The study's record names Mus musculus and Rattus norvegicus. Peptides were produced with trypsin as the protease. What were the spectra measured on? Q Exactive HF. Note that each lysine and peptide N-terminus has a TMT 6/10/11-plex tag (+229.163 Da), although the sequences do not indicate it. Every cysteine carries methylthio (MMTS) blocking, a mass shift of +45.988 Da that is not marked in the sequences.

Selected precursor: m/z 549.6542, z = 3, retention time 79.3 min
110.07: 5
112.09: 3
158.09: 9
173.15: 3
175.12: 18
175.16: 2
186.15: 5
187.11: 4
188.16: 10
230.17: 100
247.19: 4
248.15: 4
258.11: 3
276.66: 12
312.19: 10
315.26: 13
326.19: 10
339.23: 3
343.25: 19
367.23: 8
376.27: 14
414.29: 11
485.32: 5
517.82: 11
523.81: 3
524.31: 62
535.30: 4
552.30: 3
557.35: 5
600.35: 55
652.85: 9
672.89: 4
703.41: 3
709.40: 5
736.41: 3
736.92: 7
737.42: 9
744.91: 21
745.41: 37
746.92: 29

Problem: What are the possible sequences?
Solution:
1) LAADVGKGSSQR - 99%

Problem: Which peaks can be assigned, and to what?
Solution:
mz,ion
230.17,tag ion
524.31,y8^2
600.35,b4
343.25,b1
175.12,y1
315.26,a1
414.29,b2
737.42,b11^2 iso1
158.09,y1-NH3
652.85,y11^2
736.92,b11^2
485.32,b3
557.35,b7^2
672.89,b10^2
112.09,immonium R-NH3
258.11,internal AAD

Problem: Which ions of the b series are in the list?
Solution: b1, b2, b3, b4, b7, b10 and b11.

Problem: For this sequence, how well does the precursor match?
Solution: Against the calculated m/z of 549.6578, the error is -6.6 ppm.

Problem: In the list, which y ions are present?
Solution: y1, y8 and y11.

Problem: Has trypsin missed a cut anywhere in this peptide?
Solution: 1: after K7.